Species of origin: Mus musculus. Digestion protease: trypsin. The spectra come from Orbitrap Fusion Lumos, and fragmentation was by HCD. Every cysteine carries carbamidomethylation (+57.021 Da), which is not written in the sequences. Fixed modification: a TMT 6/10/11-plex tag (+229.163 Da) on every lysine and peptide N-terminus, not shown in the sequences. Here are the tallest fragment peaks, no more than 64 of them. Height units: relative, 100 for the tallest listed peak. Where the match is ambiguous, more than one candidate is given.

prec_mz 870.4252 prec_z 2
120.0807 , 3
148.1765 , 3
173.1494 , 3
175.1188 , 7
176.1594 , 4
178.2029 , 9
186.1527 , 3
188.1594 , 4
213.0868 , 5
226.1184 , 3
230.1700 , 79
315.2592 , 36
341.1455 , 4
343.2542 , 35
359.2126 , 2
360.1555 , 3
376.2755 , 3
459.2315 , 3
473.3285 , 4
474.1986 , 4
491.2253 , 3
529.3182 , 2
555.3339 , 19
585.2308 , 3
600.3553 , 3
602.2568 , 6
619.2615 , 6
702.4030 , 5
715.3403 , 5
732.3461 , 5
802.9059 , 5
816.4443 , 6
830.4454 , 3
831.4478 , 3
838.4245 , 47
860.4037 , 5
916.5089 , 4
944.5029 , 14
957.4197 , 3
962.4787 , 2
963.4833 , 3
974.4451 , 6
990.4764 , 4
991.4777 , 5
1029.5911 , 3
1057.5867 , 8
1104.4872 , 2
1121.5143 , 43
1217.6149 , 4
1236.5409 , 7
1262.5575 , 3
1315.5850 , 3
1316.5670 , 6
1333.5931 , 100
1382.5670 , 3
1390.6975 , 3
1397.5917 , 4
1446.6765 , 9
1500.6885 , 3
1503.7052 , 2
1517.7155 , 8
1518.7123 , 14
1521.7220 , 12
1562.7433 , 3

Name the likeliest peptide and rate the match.
LPDFNQICSNM[+15.9949]R
Certainty: firm, 99%

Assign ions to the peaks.
1333.5931 [y11-CH4SO] | 230.1700 [tag ion] | 838.4245 [precursor-CH4SO++] | 1121.5143 [y9-CH4SO] | 315.2592 [a1] | 343.2542 [b1] | 555.3339 [b3] | 944.5029 [b6] | 1057.5867 [b7] | 1236.5409 [y10-CH4SO] | 175.1188 [y1] | 816.4443 [b5] | 602.2568 [PDFNQ internal] | 619.2615 [y5-CH4SO] | 974.4451 [y8-CH4SO] | 702.4030 [b4] | 860.4037 [y7-CH4SO] | 715.3403 [PDFNQI internal] | 732.3461 [y6-CH4SO] | 474.1986 [PDFN internal] | 1397.5917 [y11] | 916.5089 [a6] | 1217.6149 [b8] | 1029.5911 [a7] | 459.2315 [y4-CH4SO] | 120.0807 [immonium F] | 360.1555 [PDF internal]